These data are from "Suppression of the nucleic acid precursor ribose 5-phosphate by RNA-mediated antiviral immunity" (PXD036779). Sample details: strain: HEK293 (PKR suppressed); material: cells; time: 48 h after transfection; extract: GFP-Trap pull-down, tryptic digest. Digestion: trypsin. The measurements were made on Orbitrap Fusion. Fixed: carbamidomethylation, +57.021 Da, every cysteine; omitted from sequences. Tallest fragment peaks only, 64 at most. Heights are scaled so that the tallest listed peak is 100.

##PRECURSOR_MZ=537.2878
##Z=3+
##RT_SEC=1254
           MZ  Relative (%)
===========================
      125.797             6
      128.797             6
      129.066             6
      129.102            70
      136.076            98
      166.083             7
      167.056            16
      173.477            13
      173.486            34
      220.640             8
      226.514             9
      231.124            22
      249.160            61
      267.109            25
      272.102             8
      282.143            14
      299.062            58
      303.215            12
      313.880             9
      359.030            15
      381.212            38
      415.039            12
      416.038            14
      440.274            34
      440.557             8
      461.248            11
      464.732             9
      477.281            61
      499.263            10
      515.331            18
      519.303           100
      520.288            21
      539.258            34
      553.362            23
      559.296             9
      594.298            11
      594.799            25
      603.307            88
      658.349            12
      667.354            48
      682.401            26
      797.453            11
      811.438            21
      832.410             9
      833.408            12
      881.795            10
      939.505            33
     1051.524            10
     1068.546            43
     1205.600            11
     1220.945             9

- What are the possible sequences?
  YIKHEQEELHRK (prob. 99%)

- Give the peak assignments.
  129.102  y1-H2O
136.076  imm. Y
220.640  y3^2
249.160  a2
267.109  internal HE
303.215  y2
440.274  y3
461.248  y7-H2O^2
464.732  b7^2
553.362  y4
594.298  y9-H2O^2
594.799  y9-NH3^2
603.307  y9^2
658.349  y10-H2O^2
667.354  y10^2
682.401  y5
811.438  y6
939.505  y7
1051.524  y8-NH3
1068.546  y8
1205.600  y9

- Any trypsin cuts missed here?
  2, namely after K3 and R11.

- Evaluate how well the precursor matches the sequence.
  The calculated value is m/z 537.2864, and the resulting error is +2.7 ppm.

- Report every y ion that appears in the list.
  y2, y3, y4, y5, y6, y7, y8, y9 and y10.